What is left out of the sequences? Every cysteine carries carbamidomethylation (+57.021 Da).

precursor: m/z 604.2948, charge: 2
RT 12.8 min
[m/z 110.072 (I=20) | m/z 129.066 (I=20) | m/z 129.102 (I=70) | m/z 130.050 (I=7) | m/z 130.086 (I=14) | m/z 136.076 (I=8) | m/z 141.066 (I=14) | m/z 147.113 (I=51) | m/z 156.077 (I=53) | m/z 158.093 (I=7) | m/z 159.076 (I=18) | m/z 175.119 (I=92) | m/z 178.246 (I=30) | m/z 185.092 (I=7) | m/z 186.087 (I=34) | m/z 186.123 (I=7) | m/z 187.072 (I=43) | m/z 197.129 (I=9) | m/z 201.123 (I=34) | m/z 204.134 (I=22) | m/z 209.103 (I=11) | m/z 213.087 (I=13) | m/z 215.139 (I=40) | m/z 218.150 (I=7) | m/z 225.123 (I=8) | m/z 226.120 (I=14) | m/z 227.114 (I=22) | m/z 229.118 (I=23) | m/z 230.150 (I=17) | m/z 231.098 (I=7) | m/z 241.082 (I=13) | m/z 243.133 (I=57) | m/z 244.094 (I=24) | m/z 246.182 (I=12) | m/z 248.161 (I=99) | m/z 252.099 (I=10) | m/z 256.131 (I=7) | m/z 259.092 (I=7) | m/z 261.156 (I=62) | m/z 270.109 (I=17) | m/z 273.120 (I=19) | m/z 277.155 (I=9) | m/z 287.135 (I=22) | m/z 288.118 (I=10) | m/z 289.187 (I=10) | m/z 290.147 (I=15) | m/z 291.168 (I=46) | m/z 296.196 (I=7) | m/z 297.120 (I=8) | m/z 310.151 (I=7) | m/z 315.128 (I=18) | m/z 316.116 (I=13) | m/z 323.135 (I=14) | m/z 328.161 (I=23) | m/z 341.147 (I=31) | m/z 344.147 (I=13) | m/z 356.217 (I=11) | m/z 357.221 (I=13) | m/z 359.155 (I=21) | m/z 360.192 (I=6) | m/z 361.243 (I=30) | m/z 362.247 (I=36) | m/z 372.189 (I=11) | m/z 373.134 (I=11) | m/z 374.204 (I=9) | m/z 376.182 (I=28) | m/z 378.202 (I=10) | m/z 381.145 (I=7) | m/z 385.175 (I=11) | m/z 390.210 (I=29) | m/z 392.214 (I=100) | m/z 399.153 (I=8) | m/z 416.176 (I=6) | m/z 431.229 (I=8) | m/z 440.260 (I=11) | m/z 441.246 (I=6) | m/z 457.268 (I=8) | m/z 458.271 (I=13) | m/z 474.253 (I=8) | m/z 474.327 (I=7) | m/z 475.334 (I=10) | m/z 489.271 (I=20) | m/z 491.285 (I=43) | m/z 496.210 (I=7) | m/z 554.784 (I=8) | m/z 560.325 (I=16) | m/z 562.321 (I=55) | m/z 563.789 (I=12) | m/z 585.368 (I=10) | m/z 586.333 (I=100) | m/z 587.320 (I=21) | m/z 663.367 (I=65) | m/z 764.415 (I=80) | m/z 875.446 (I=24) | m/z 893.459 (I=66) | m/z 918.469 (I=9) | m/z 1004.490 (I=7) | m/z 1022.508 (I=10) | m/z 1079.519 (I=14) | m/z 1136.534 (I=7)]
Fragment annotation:
m/z 147.113: y1
m/z 204.134: y2
m/z 291.168: y3
m/z 392.214: y4
m/z 491.285: y5
m/z 562.321: y6
m/z 663.367: y7
m/z 764.415: y8
m/z 893.459: y9
m/z 1022.508: y10
m/z 1079.519: y11
m/z 1136.534: y12
m/z 129.066: b2
m/z 186.087: b3
m/z 315.128: b4
m/z 129.102: y1-H2O
m/z 130.086: y1-NH3
m/z 186.123: y2-H2O
m/z 374.204: y4-H2O
m/z 474.253: y5-NH3
m/z 875.446: y9-H2O
m/z 1004.490: y10-H2O
m/z 297.120: b4-H2O
m/z 158.093: a3
m/z 287.135: a4
m/z 244.094: internal GGE
m/z 316.116: internal GEE
m/z 373.134: internal GGEE
Peptide matches:
- AGGEETTAVTSGK - near certain, 99%
Modifications: none
Chemical formula: C48H82N14O22
Precursor error: +1.9 ppm
Bonds covered: 12 of 12
Specificity: one end was not made by the enzyme

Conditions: The specimen is from Moorella thermoacetica ATCC 39073. Sample details: strain: ATCC 39073. The proteins had been digested by trypsin. Acquisition: HCD on Orbitrap Fusion Lumos.